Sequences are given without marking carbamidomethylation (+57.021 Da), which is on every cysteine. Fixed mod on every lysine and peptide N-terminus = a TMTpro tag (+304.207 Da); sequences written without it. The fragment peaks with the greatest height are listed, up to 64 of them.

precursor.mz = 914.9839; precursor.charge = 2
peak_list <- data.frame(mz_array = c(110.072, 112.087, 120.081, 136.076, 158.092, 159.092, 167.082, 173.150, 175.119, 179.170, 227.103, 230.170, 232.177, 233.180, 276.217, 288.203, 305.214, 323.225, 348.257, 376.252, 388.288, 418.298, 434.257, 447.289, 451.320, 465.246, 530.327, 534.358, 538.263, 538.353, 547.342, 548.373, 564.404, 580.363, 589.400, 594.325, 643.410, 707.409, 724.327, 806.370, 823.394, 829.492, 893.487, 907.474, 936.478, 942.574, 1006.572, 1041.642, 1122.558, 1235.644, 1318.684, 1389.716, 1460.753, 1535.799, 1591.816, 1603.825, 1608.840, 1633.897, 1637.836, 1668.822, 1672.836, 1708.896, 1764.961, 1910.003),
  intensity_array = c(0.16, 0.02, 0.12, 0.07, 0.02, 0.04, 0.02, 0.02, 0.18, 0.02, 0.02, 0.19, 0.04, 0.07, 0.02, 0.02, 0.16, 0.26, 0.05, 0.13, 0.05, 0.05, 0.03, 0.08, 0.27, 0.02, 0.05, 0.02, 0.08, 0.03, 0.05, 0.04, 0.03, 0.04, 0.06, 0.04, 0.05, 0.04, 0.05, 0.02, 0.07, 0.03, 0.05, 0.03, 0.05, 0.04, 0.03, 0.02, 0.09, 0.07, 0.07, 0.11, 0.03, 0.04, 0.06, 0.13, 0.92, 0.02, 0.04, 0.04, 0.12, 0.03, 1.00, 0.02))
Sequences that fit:
#1 AAM(ox)IWIVGEYAER (prob. 0.99)
Mods: oxidation on M3 | Monoisotopic mass: 1827.9514 Da | Error: +1.0 ppm | Matched intensity: 29% | Cleavages seen: 9 of 12 | Residues whose order the peaks leave open: G8-E9, Y10-E12
Fragment assignments:
- 175.119: y(1)
- 538.263: y(4)
- 724.327: y(6)
- 823.394: y(7)
- 936.478: y(8)
- 1122.558: y(9)
- 1235.644: y(10)
- 376.252: b(1)
- 447.289: b(2)
- 594.325: b(3)
- 707.409: b(4)
- 893.487: b(5)
- 1006.572: b(6)
- 158.092: y(1)-17
- 806.370: y(7)-17
- 1318.684: y(11)-64
- 1389.716: y(12)-64
- 530.327: b(3)-64
- 643.410: b(4)-64
- 829.492: b(5)-64
- 942.574: b(6)-64
- 1041.642: b(7)-64
- 348.257: a(1)
- 112.087: imm R-17
- 136.076: imm Y
- 159.092: imm W
- 305.214: cleaved tag

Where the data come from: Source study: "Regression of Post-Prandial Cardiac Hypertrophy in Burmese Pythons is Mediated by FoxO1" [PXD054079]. Sample from Python bivittatus. Sample conditions: material: heart ventricle tissue; mixed: pooled feeding timepoints (TMT multiplex). Protein digestion was performed with trypsin. Acquisition instrument: Q Exactive HF-X. The peak lists were processed by MaxQuant, which moves fragments of known charge to their 1+ m/z.